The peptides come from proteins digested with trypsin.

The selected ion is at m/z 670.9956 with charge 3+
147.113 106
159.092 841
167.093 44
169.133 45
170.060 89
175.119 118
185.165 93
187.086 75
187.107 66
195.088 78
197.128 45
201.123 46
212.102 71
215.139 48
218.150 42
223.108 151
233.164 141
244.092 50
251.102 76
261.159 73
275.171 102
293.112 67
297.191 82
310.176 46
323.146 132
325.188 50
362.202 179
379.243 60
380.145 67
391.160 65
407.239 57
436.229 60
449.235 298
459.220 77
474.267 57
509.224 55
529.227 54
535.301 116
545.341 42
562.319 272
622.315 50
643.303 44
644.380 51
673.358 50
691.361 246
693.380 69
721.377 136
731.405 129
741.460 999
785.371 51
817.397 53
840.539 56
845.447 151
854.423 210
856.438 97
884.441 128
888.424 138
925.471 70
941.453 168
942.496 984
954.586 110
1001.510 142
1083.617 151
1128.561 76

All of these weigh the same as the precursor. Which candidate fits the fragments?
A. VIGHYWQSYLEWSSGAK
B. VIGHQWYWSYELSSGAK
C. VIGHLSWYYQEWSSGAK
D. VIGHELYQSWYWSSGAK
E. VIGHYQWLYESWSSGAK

Best fit: B
Per candidate, the matched b and y ions number 7 for A, 13 for B, 6 for C, 7 for D and 7 for E.

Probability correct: 99%
Assignments:
| m/z | ion |
|---|---|
| 147.113 | y1 |
| 159.092 | immonium W |
| 185.165 | a2 |
| 201.123 | y2-NH3 |
| 218.150 | y2 |
| 275.171 | y3 |
| 323.146 | GHQ internal |
| 362.202 | y4 |
| 379.243 | a4 |
| 380.145 | SYE internal |
| 407.239 | b4 |
| 436.229 | IGHQ internal |
| 449.235 | y5 |
| 509.224 | GHQW internal |
| 535.301 | b5 |
| 562.319 | y6 |
| 691.361 | y7 |
| 693.380 | a6 |
| 721.377 | b6 |
| 854.423 | y8 |
| 884.441 | b7 |
| 941.453 | y9 |